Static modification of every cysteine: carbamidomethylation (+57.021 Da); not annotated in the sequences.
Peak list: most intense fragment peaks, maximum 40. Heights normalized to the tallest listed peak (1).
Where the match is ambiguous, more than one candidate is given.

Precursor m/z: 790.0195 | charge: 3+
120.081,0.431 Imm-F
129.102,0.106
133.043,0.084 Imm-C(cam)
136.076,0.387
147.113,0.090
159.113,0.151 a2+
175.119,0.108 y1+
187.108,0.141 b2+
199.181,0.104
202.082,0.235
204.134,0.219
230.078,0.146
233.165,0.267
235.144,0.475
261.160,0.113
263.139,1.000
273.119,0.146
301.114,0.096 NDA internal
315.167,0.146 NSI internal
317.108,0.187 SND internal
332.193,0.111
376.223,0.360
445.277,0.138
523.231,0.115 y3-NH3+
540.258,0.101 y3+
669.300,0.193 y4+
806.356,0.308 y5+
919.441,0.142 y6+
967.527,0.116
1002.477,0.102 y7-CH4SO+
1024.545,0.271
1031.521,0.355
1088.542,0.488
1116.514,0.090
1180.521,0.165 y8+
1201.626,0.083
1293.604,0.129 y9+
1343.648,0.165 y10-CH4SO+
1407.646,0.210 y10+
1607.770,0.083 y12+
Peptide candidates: {"VSNDACNSINLNM(ox)LHEW(diox)FR": "85%", "none of these": "15%"}
Modifications: oxidation on M13 and dioxidation on W17; Elemental formula: C99H150N30O34S2; Precursor error: -0.2 ppm; Explained intensity: 37%; Backbone bonds with an ion: 10 of 18; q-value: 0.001

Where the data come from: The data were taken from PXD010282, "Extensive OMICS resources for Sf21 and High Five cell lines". Species in the dataset: Spodoptera frugiperda and Trichoplusia ni. Experimental condition: strain: Sf21; material: cells; extract: tryptic peptides, high pH reversed-phase prefractionated; method: MaxQuant Andromeda peak list, HCD FTMS. Proteolysis: trypsin. Peaks come from MaxQuant's processed lists, in which most multiply charged fragments are given as 1+.